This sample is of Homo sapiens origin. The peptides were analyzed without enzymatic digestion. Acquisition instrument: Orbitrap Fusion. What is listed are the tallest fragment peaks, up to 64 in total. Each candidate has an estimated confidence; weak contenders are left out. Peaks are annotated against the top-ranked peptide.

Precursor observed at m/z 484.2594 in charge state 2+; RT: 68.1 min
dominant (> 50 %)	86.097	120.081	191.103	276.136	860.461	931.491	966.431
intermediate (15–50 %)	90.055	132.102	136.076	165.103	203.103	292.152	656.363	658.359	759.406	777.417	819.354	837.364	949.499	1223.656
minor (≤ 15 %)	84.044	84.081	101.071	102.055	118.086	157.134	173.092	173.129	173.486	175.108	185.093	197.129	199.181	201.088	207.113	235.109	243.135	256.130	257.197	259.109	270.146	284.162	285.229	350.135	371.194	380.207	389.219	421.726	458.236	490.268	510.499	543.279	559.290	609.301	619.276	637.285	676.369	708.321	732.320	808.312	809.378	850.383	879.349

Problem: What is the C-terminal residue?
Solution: Alanine (A)

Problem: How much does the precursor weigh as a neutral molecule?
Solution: Result 966.504 Da; calc: (m/z − 1.00728) × 2.

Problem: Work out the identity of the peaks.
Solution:
90.055: y1
191.103: y2
292.152: y3
276.136: b2
389.219: b3
490.268: b4
676.369: b6
777.417: b7
173.092: y2-H2O
259.109: b2-NH3
559.290: b5-H2O
658.359: b6-H2O
759.406: b7-H2O
860.461: b8-H2O
175.108: int TT-CO
185.093: int TT-H2O
203.103: int TT
84.044: Q-NH3 immonium
86.097: L/I immonium
101.071: Q immonium
120.081: F immonium

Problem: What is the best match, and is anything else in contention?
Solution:
- FQITSVTTA [0.99]

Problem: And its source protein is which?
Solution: TSC22 domain family protein 2 (TSC22D2, O75157), residues 12 to 20.

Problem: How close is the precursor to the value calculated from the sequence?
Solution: Theoretical m/z 484.2584; mass error +2.1 ppm.

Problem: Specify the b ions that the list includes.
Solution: b2, b3, b4, b6 and b7.